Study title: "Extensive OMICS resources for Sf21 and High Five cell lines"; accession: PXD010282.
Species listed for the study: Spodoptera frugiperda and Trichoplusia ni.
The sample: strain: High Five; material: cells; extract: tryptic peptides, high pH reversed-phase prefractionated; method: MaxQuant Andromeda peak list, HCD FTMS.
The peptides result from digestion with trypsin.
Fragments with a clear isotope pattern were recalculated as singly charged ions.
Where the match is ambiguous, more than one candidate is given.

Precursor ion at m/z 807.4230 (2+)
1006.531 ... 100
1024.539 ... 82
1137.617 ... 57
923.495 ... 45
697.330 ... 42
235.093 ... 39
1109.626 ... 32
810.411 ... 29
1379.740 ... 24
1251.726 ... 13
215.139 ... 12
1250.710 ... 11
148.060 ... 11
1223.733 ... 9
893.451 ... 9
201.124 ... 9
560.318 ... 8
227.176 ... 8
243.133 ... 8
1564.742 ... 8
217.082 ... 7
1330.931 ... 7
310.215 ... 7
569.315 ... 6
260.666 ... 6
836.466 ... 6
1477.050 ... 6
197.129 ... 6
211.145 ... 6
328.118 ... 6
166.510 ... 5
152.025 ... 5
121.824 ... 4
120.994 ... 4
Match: GPVRDGDILTLLESE
Probability correct: 0.99
Theoretical neutral mass: 1612.8308 Da
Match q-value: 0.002
Measured neutral mass: 1612.831 Da
Cleavage: one end was not made by the enzyme
Peak identities:
ion	m/z
y1	148.060
y2	235.093
b7	697.330
b8	810.411
b9	923.495
b10	1024.539
b11	1137.617
b11^2	569.315
b12	1250.710
b13	1379.740
y2-H2O	217.082
b10-H2O	1006.531
b11-H2O^2	560.318
a11	1109.626
internal-PV	197.129
internal-LT	215.139
internal-IL	227.176
internal-LE	243.133